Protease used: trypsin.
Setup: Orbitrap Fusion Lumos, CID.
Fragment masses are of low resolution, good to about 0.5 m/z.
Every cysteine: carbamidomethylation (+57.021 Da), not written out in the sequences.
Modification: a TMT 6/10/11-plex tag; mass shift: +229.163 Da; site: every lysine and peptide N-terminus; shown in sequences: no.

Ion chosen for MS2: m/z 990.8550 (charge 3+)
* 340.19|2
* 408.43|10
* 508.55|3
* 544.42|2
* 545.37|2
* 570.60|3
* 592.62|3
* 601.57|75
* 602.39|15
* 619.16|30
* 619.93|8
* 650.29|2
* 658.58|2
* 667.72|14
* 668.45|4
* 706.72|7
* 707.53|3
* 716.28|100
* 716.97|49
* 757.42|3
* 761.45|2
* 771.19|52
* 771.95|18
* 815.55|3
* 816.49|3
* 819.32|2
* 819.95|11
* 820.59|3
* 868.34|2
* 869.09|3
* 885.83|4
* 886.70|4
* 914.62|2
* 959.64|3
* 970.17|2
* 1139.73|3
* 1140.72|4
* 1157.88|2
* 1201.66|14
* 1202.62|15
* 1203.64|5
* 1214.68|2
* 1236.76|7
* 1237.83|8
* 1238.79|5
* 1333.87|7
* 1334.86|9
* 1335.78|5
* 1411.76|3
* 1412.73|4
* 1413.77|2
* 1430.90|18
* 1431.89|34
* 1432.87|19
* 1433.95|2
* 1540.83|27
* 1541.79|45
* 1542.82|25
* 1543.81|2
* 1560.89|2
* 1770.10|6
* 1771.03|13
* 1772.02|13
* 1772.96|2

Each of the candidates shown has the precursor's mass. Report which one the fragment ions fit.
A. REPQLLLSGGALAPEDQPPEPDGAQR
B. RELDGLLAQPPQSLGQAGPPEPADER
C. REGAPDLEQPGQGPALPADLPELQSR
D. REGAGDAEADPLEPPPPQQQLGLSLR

Answer: D, REGAGDAEADPLEPPPPQQQLGLSLR. Matches among the b and y ions: 4 for A, 3 for B, 2 for C and 26 for D.

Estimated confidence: high, 99%
Fragment ions: 658.58 y6, 914.62 y8, 1139.73 y10, 570.60 y10^2+, 1236.76 y11, 619.16 y11^2+, 1333.87 y12, 667.72 y12^2+, 1430.90 y13, 716.28 y13^2+, 1770.10 y16, 885.83 y16^2+, 815.55 b6, 408.43 b6^2+, 508.55 b8^2+, 1201.66 b10, 601.57 b10^2+, 1411.76 b12, 1540.83 b13, 771.19 b13^2+, 544.42 a3